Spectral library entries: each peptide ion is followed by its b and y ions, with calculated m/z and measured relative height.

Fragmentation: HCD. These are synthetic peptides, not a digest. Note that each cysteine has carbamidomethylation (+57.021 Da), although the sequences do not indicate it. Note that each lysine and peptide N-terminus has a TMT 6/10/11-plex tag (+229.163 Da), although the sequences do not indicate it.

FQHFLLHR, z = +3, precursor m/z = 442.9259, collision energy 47
156.593: 10 y(2)^2
175.119: 749 y(1)
312.178: 180 y(2)
321.682: 50 b(3)^2
377.239: 999 b(1)
425.262: 180 y(3)
505.297: 799 b(2)
538.346: 150 y(4)
642.356: 90 b(3)
685.414: 60 y(5)

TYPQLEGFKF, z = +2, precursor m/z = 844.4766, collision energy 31
331.218: 490 b(1)
494.281: 779 b(2)
523.344: 190 y(2)
591.334: 10 b(3)
597.840: 50 y(8)^2
670.413: 80 y(3)
679.371: 50 y(9)^2
719.393: 160 b(4)
727.434: 440 y(4)
761.937: 270 b(9)^2
832.477: 150 b(5)
856.477: 280 y(5)
961.519: 250 b(6)
969.561: 220 y(6)
1018.541: 80 b(7)
1097.619: 80 y(7)
1165.609: 90 b(8)
1194.672: 999 y(8)
1357.735: 200 y(9)

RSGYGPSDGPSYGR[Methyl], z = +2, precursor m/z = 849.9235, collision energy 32
189.135: 70 y(1)
246.156: 10 y(2)
386.271: 70 b(1)
409.219: 10 y(3)
525.264: 80 b(8)^2
593.304: 10 y(5)
645.817: 10 b(11)^2
650.326: 999 y(6)
693.388: 20 b(4)
727.349: 20 b(12)^2
750.410: 30 b(5)
755.860: 40 b(13)^2
765.353: 40 y(7)
949.437: 10 y(9)
1006.459: 20 y(10)
1049.521: 729 b(8)
1106.543: 20 b(9)
1313.576: 50 y(13)
1510.712: 40 b(13)

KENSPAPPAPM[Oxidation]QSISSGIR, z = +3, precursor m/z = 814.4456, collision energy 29
175.119: 48 y(1)
294.218: 12 b(1)^2
345.224: 12 y(3)
358.739: 48 b(2)^2
415.760: 59 b(3)^2
432.257: 12 y(4)
459.276: 297 b(4)^2
507.803: 59 b(5)^2
519.289: 48 y(5)
543.321: 999 b(6)^2
546.279: 178 y(10)^2
581.798: 12 y(11)^2
587.428: 36 b(1)
591.848: 214 b(7)^2
630.324: 36 y(12)^2
632.373: 24 y(6)
640.374: 48 b(8)^2
675.893: 309 b(9)^2
678.851: 904 y(13)^2
716.471: 24 b(2)
719.405: 59 y(7)
797.937: 12 b(11)^2
830.514: 48 b(3)
847.463: 71 y(8)
917.546: 119 b(4)
994.499: 24 y(9)
1014.598: 24 b(5)
1085.635: 701 b(6)
1091.551: 214 y(10)
1162.589: 48 y(11)
1259.641: 178 y(12)
1350.778: 95 b(9)
1356.694: 143 y(13)
1427.731: 12 y(14)
1524.784: 24 y(15)

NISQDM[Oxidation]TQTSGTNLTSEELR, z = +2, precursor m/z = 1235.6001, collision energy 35
175.119: 368 y(1)
288.203: 368 y(2)
344.213: 920 b(1)
417.246: 184 y(3)
457.297: 526 b(2)
544.329: 315 b(3)
546.288: 53 y(4)
633.320: 210 y(5)
672.388: 237 b(4)
734.368: 210 y(6)
787.415: 999 b(5)
847.452: 131 y(7)
934.450: 79 b(6)
961.495: 158 y(8)
1035.498: 79 b(7)
1062.543: 79 y(9)
1119.564: 210 y(10)
1206.596: 289 y(11)
1264.604: 53 b(9)
1307.644: 263 y(12)
1435.702: 263 y(13)
1536.750: 131 y(14)
1683.785: 79 y(15)
1736.832: 53 b(14)

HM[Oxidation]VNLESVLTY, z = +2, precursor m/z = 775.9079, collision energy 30
182.081: 154 y(1)
283.129: 333 y(2)
367.229: 77 b(1)
396.213: 51 y(3)
420.734: 615 b(5)^2
485.255: 845 b(6)^2
514.265: 77 b(2)
528.771: 999 b(7)^2
578.305: 77 b(8)^2
613.333: 154 b(3)
685.371: 77 b(10)^2
727.376: 179 b(4)
840.460: 102 b(5)
969.503: 128 b(6)
1056.535: 154 b(7)
1155.603: 128 b(8)
1268.687: 26 b(9)

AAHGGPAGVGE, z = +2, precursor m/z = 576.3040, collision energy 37
148.060: 20 y(1)
205.082: 80 y(2)
301.207: 20 b(1)
312.177: 589 b(5)^2
360.703: 140 b(6)^2
372.244: 60 b(2)
396.222: 490 b(7)^2
424.732: 999 b(8)^2
474.267: 120 b(9)^2
502.777: 70 b(10)^2
509.303: 110 b(3)
529.262: 30 y(6)
566.325: 70 b(4)
623.346: 240 b(5)
791.436: 30 b(7)
848.458: 50 b(8)
947.526: 10 b(9)

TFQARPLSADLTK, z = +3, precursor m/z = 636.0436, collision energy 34
331.218: 80 b(1)
376.276: 280 y(1)
417.245: 390 b(5)^2
465.772: 10 b(6)^2
477.323: 170 y(2)
478.286: 40 b(2)
522.314: 50 b(7)^2
537.324: 60 y(8)^2
565.830: 30 b(8)^2
590.407: 460 y(3)
601.348: 50 b(9)^2
606.345: 130 b(3)
650.893: 40 y(10)^2
658.862: 999 b(10)^2
677.382: 50 b(4)
705.434: 80 y(4)
714.922: 30 y(11)^2
715.404: 160 b(11)^2
765.927: 60 b(12)^2
776.472: 70 y(5)
788.456: 120 y(12)^2
863.504: 100 y(6)
1073.640: 120 y(8)

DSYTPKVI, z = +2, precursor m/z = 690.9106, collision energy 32
231.170: 30 y(2)
345.197: 420 b(1)
432.229: 190 b(2)
575.829: 649 b(6)^2
588.428: 20 y(3)
595.292: 290 b(3)
625.363: 999 b(7)^2
685.481: 829 y(4)
696.340: 599 b(4)
786.529: 210 y(5)
949.592: 120 y(6)
1036.624: 200 y(7)

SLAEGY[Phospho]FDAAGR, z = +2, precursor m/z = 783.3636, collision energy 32
175.119: 160 y(1)
232.140: 130 y(2)
303.178: 100 y(3)
317.202: 230 b(1)
374.215: 999 y(4)
430.286: 250 b(2)
489.242: 30 y(5)
501.323: 190 b(3)
630.366: 270 b(4)
636.310: 40 y(6)
687.387: 60 b(5)
930.417: 120 b(6)
936.361: 180 y(8)
1065.404: 50 y(9)
1077.486: 40 b(7)
1136.441: 130 y(10)
1192.512: 430 b(8)
1249.525: 90 y(11)
1263.550: 70 b(9)
1334.587: 70 b(10)
1391.608: 70 b(11)

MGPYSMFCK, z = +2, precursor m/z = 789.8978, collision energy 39
361.211: 999 b(1)
376.276: 652 y(1)
418.232: 673 b(2)
515.285: 61 b(3)
536.306: 652 y(2)
678.348: 347 b(4)
683.375: 489 y(3)
765.380: 489 b(5)
814.415: 326 y(4)
896.421: 347 b(6)
901.447: 510 y(5)
1043.489: 143 b(7)
1064.511: 184 y(6)
1161.563: 285 y(7)
1218.585: 652 y(8)

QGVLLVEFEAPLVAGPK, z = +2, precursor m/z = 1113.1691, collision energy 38
358.229: 370 b(1)
376.276: 190 y(1)
415.250: 420 b(2)
473.328: 709 y(2)
514.319: 849 b(3)
530.350: 999 y(3)
601.387: 709 y(4)
627.403: 849 b(4)
700.456: 220 y(5)
740.487: 719 b(5)
813.540: 20 y(6)
839.555: 400 b(6)
910.592: 420 y(7)
968.598: 320 b(7)
981.629: 150 y(8)
1110.672: 50 y(9)
1115.666: 100 b(8)
1244.709: 180 b(9)
1257.740: 50 y(10)
1315.746: 150 b(10)
1386.783: 60 y(11)
1485.851: 40 y(12)
1525.883: 20 b(12)
1598.936: 20 y(13)
1624.951: 10 b(13)

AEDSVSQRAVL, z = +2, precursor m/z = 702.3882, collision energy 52
132.102: 30 y(1)
231.170: 280 y(2)
301.207: 370 b(1)
302.207: 110 y(3)
430.250: 280 b(2)
458.309: 50 y(4)
545.277: 999 b(3)
552.288: 20 y(10)^2
586.367: 20 y(5)
587.307: 10 b(9)^2
632.309: 619 b(4)
673.399: 20 y(6)
731.377: 130 b(5)
818.409: 40 b(6)
859.500: 40 y(8)
946.468: 30 b(7)
974.527: 10 y(9)

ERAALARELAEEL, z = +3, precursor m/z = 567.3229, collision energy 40
132.102: 999 y(1)
258.161: 666 b(2)^2
293.679: 95 b(3)^2
329.198: 95 b(4)^2
359.213: 95 b(1)
385.740: 71 b(5)^2
421.258: 143 b(6)^2
499.309: 190 b(7)^2
563.830: 285 b(8)^2
574.308: 71 y(5)
620.372: 285 b(9)^2
655.891: 333 b(10)^2
720.412: 618 b(11)^2
784.933: 214 b(12)^2
930.489: 119 y(8)
1185.647: 48 y(11)